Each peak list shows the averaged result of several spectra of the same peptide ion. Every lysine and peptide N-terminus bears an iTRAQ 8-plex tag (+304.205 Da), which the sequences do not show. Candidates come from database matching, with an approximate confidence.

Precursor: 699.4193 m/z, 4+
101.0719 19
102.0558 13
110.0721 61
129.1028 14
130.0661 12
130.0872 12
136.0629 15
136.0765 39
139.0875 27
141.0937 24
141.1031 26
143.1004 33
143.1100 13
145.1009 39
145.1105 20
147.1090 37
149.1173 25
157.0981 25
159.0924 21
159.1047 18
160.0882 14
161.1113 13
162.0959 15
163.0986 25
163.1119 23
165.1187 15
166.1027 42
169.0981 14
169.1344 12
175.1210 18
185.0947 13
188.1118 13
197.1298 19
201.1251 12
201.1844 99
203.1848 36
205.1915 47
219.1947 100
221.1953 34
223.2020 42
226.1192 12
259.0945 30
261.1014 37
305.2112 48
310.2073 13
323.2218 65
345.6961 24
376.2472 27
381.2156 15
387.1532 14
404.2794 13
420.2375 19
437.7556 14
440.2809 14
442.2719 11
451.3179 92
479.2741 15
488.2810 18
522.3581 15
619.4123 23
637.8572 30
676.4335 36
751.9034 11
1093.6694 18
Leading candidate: RNDALTLADIDALKPQK (probable, 90%)
PTMs: only the fixed ones
Monoisotopic mass: 2793.6481 Da
Matched intensity: 19%
Backbone bonds with an ion: 8 of 16
From protein: Aminodeoxychorismate synthase component 2 (pabA, P00903)
Residues whose order the peaks leave open: R1-D3, L7-D9, I10-D11, A12-K14, P15-Q16
Ion assignments: 451.3179 (y1) | 676.4335 (y3) | 345.6961 (b3(2+)) | 381.2156 (b4(2+)) | 437.7556 (b5(2+)) | 488.2810 (b6(2+)) | 637.8572 (b9(2+)) | 751.9034 (b11(2+)) | 479.2741 (b6-H2O(2+)) | 101.0719 (immonium Q) | 305.2112 (whole tag)

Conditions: Sample species: Escherichia coli. Acquired with HCD fragmentation.